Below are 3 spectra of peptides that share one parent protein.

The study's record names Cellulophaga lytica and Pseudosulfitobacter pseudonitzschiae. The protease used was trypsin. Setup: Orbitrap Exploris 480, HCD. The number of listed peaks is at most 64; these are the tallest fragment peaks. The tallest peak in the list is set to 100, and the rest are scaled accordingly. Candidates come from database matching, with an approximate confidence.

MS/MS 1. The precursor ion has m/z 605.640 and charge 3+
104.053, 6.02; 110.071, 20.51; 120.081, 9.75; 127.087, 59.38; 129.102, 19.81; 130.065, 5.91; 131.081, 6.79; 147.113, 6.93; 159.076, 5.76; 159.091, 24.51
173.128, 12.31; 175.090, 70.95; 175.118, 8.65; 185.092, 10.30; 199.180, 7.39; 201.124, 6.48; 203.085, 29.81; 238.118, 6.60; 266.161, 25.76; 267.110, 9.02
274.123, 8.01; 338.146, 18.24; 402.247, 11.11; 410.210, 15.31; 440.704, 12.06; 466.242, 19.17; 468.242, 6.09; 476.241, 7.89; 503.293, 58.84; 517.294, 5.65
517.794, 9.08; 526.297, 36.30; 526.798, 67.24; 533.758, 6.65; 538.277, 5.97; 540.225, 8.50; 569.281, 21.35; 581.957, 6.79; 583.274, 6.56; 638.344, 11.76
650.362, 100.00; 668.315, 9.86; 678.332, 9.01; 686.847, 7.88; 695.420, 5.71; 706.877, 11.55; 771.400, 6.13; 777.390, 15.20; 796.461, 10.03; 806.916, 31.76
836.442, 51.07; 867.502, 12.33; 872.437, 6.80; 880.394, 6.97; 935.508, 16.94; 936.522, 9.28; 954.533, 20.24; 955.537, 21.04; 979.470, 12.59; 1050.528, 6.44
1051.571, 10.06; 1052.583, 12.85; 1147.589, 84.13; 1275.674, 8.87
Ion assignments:
  175.118 y1+ +R
  402.247 y3+ +NL
  503.293 y4+ +T
  650.362 y5+ +F
  836.442 y6+ +W
  935.508 y7+ +V
  1050.528 y8+ +D
  1147.589 y9+ +P
  1275.674 y10+ +K
  638.344 y10++
  706.877 y11++ +H
  771.400 y12++ +E
  806.916 y13++ +A
  538.277 y13+++
  872.437 y14++ +M
  581.957 y14+++
  203.085 b2+ +AM
  274.123 b3+ +A
  540.225 b5+ +EH
  668.315 b6+ +K
  880.394 b8+ +PD
  440.704 b8++
  979.470 b9+ +V
  583.274 b10++ +W
  410.210 y6-NH3++
  175.090 a2+
  266.161 int(HK)
  267.110 int(EH)
  338.146 int(AEH)
  466.242 int(AEHK)
  104.053 imm. M
  110.071 imm. H
  120.081 imm. F
  159.091 imm. W
Proposed sequence: AMAEHKPDVWFTNLR
Match confidence: 0.99
Could also be: none close

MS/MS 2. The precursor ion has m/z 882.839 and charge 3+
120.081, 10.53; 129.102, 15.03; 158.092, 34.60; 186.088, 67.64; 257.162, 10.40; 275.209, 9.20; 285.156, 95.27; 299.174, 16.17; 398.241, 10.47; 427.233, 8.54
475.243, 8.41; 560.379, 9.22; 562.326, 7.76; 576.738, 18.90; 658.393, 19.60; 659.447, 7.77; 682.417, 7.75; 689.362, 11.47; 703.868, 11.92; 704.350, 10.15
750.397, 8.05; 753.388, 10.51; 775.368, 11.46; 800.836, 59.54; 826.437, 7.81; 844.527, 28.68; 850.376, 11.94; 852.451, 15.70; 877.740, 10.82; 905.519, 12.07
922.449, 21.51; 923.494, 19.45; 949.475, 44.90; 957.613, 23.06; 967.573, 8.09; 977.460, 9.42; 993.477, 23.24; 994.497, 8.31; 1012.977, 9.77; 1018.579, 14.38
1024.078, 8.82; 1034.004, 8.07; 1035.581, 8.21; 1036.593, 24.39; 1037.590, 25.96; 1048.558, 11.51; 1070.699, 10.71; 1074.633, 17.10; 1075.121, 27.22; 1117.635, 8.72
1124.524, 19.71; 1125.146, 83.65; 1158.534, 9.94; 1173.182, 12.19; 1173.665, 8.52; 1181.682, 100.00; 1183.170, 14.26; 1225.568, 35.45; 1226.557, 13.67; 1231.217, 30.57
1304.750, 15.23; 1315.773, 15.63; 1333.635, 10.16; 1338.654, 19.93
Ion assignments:
  275.209 y2+ +KK
  560.379 y5+ +TAI
  659.447 y6+ +V
  844.527 y8+ +NA
  957.613 y9+ +L
  1070.699 y10+ +I
  1125.146 y20++
  1181.682 y21++ +I
  1231.217 y22++ +V
  186.088 b2+ +NA
  285.156 b3+ +V
  398.241 b4+ +I
  753.388 b13++
  129.102 y1-H2O+
  158.092 a2+
  257.162 a3+
  120.081 imm. F
Proposed sequence: NAVITTNFRPYEVAILNAVTAIKK
Match confidence: 0.99
Could also be: none close
Probable co-eluting peptide: GAIGQLTMAFANEWAGK (2+, m/z 882.94): b4+ 299.174, b5+ 427.233, y8+ 922.449, y9+ 993.477, y10+ 1124.524, y11+ 1225.568, y12+ 1338.654

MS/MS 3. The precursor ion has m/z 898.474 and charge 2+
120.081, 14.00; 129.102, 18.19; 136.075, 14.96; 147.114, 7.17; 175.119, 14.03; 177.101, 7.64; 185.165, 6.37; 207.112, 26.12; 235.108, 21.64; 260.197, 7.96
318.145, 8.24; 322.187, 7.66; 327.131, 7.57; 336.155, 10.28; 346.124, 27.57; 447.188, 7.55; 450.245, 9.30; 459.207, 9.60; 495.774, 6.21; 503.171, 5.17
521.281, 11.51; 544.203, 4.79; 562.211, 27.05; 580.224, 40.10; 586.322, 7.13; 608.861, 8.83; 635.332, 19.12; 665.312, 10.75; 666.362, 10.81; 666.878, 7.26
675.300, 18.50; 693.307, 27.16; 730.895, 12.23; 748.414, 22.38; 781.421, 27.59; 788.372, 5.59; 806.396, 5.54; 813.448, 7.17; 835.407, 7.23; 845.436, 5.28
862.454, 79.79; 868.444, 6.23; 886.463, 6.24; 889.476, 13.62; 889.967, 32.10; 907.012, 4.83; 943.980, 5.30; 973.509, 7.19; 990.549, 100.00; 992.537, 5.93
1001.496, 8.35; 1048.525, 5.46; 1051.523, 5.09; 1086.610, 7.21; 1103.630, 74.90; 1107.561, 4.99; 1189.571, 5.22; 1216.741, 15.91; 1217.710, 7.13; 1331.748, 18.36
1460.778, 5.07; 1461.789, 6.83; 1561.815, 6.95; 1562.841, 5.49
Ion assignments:
  175.119 y1+ +R
  322.187 y2+ +F
  450.245 y3+ +Q
  521.281 y4+ +A
  635.332 y5+ +N
  748.414 y6+ +L
  862.454 y7+ +N
  990.549 y8+ +K
  495.774 y8++
  1103.630 y9+ +I
  608.861 y10++ +I
  1331.748 y11+ +D
  666.362 y11++
  1460.778 y12+ +E
  730.895 y12++
  1561.815 y13+ +T
  781.421 y13++
  235.108 b2+ +SF
  336.155 b3+ +T
  580.224 b5+ +ED
  693.307 b6+ +I
  806.396 b7+ +I
  1048.525 b9+ +KN
  845.436 y7-NH3+
  973.509 y8-NH3+
  1086.610 y9-NH3+
  318.145 b3-H2O+
  447.188 b4-H2O+
  562.211 b5-H2O+
  675.300 b6-H2O+
  788.372 b7-H2O+
  207.112 a2+
  665.312 a6+
  889.476 prec-H2O++
  889.967 prec-NH3++
  346.124 int(TED)
  459.207 int(TEDI)
  120.081 imm. F
  1461.789 y12+ 13C
Proposed sequence: SFTEDIIKNLNAQFR
Match confidence: 0.99
Could also be: none close

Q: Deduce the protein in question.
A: Phosphoadenosine phosphosulfate reductase (Celly_1969, F0RD90, Cellulophaga lytica).

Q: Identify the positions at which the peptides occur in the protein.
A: SFTEDIIKNLNAQFR (2-16), NAVITTNFRPYEVAILNAVTAIKK (33-56), AMAEHKPDVWFTNLR (128-142).

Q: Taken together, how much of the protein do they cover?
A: covered=54; length=207 residues; coverage=26%